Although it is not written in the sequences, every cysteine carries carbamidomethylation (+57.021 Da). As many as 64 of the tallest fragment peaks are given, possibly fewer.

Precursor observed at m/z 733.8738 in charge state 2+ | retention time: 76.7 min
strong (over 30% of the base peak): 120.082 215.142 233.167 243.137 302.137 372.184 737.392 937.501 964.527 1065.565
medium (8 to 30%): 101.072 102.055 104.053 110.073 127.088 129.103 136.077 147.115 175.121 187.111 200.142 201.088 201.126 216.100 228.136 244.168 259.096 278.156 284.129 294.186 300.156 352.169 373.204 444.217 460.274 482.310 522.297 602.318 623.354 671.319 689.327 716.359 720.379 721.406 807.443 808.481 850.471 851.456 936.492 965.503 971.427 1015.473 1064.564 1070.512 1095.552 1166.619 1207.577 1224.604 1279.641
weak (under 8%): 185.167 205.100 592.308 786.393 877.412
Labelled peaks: y1+ +K = 147.115, y2+ +F = 294.186, y4+ +DI = 522.297, y5+ +T = 623.354, y6+ +N = 737.392, y7+ +I = 850.471, y8+ +N = 964.527, y9+ +M = 1095.552, y10+ +E = 1224.604, b2+ +LE = 243.137, b3+ +E = 372.184, y1-H2O+ = 129.103, y10-NH3+ = 1207.577, a2+ = 215.142, internal INTD = 444.217, Imm-E = 102.055, Imm-M = 104.053, Imm-F = 120.082
Proposed sequence: LEEMNINTDIFK (confidence 0.99)
Backbone bonds with an ion: 9 of 11
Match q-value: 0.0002
Protein match: Isoform 4 of Inhibitor of nuclear factor kappa-B kinase-interacting protein (IKBIP, Q70UQ0-4)
Position in protein: 163-174
Organism: Homo sapiens
Neutral mass: 1465.733 Da
Termini: one end was not made by the enzyme

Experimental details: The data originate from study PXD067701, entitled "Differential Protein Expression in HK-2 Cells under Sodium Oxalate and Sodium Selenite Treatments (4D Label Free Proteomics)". Taxon: Homo sapiens. Enzyme: trypsin. Note that the data were acquired on Q Exactive with HCD fragmentation.